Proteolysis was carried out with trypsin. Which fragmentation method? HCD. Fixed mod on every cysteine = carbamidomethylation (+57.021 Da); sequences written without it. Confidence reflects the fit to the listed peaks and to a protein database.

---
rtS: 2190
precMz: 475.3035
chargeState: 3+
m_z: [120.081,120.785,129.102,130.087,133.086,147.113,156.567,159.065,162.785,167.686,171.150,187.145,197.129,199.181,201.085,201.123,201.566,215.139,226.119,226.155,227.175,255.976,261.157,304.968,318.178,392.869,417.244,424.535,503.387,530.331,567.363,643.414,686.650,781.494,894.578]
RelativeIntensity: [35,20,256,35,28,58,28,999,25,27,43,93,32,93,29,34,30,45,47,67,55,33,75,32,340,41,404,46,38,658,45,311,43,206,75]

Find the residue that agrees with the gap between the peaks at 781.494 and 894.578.
That is a gap of 113.084, so it matches leucine or isoleucine (L/I) (residue mass 113.084).

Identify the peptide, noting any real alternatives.
KPKNVTLILVGNK
Estimated confidence: confident

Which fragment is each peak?
530.331: y5, 417.244: y4, 318.178: y3, 643.414: y6, 129.102: y1-H2O, 781.494: b7, 187.145: TL-CO internal, 199.181: LI-CO internal, 261.157: y2, 894.578: b8, 226.155: b2, 147.113: y1, 227.175: LI internal, 567.363: b5, 215.139: TL internal, 130.087: y1-NH3, 201.123: VT internal, 197.129: TL-H2O internal

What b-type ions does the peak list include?
b2, b5, b7 and b8.

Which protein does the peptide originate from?
Ras-related and estrogen-regulated growth inhibitor (RERG, Q96A58), residues 107 to 119.

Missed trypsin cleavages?
1 missed: after K3.

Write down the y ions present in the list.
y1, y2, y3, y4, y5 and y6.